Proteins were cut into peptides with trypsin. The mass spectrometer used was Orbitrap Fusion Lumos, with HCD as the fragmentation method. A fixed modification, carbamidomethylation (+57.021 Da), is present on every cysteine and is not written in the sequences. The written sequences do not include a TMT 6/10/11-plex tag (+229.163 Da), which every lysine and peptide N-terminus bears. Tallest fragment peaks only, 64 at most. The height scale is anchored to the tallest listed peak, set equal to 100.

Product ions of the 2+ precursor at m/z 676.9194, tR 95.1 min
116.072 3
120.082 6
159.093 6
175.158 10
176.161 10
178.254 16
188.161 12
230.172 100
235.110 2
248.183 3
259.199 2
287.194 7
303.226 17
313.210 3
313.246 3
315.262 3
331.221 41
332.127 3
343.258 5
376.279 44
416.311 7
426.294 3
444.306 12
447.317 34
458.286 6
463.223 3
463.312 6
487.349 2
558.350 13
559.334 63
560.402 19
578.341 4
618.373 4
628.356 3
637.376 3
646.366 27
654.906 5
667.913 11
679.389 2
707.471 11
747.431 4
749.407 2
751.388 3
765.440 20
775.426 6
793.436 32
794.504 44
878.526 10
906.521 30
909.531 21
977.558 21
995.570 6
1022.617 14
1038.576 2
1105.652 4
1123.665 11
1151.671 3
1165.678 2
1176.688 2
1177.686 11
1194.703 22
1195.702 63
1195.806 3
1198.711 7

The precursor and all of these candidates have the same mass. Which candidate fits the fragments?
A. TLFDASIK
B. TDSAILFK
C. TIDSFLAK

C, i.e. TIDSFLAK. b and y ion matches: 6 for A, 4 for B and 14 for C.

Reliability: 0.99
What each peak is: 120.08 [imm. F], 230.17 [tag ion], 235.11 [SF internal], 303.23 [a1], 331.22 [b1], 376.28 [y1], 416.31 [a2], 426.29 [b2-H2O], 444.31 [b2], 447.32 [y2], 463.22 [IDSF internal], 559.33 [b3], 560.40 [y3], 618.37 [a4], 628.36 [b4-H2O], 646.37 [b4], 667.91 [parent-H2O^2], 707.47 [y4], 765.44 [a5], 775.43 [b5-H2O], 793.44 [b5], 794.50 [y5], 878.53 [a6], 906.52 [b6], 909.53 [y6], 977.56 [b7], 1022.62 [y7]